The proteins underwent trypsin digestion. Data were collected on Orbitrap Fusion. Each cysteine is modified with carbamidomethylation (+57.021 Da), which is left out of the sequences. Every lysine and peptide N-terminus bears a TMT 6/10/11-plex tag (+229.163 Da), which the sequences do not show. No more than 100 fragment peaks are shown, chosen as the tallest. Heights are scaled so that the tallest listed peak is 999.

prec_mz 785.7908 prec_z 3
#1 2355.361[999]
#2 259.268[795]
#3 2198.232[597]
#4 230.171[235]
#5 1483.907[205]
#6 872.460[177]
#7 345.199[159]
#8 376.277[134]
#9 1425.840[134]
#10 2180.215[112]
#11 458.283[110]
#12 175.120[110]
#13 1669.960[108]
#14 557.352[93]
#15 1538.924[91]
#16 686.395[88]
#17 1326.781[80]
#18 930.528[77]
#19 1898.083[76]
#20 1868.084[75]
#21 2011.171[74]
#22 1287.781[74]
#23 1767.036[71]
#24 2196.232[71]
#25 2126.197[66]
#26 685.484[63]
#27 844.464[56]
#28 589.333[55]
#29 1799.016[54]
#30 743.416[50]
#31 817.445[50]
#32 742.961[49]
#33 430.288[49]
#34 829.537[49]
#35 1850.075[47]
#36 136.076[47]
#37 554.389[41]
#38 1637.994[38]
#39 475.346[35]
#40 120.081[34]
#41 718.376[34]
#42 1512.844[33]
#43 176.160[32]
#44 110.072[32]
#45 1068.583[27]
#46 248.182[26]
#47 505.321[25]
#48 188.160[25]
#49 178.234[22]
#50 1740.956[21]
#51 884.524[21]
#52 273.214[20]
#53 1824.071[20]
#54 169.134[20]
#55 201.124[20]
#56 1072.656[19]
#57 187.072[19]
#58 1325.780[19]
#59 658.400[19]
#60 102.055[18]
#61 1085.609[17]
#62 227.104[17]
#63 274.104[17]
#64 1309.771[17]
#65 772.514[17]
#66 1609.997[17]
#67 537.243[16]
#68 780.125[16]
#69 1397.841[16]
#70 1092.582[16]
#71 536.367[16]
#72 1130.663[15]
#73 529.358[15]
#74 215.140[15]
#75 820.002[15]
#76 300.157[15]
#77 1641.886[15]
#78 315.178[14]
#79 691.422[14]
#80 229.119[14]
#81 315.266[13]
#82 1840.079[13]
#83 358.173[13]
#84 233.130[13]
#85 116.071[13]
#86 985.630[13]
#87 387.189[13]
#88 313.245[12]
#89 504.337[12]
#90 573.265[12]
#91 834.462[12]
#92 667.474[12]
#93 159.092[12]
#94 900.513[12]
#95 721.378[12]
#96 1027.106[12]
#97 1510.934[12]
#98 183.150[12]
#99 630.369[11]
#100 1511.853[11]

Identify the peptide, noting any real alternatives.
1. DIVEGEPVKLVETLAER (confidence 99%)

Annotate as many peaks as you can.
{"immonium E": 102.055, "y1": 175.120, "intact tag": 230.171, "b1": 345.199, "y3-NH3": 358.173, "a2": 430.288, "b2": 458.283, "a3": 529.358, "int(PVK)": 554.389, "b3": 557.352, "y5": 589.333, "a4": 658.400, "int(PVKL)": 667.474, "b4": 686.395, "y6": 718.376, "b5": 743.416, "y7": 817.445, "a6": 844.464, "b6": 872.460, "y8": 930.528, "b8": 1068.583, "y9": 1287.781, "a9": 1397.841, "b9": 1425.840, "y11": 1483.907, "a10": 1510.934, "b10": 1538.924, "a11": 1609.997, "b11": 1637.994, "b12": 1767.036, "y14": 1799.016, "a13": 1840.079, "b13-H2O": 1850.075, "b13": 1868.084, "y15": 1898.083, "y16": 2011.171, "parent": 2355.361}

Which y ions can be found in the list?
y1, y5, y6, y7, y8, y9, y11, y14, y15 and y16.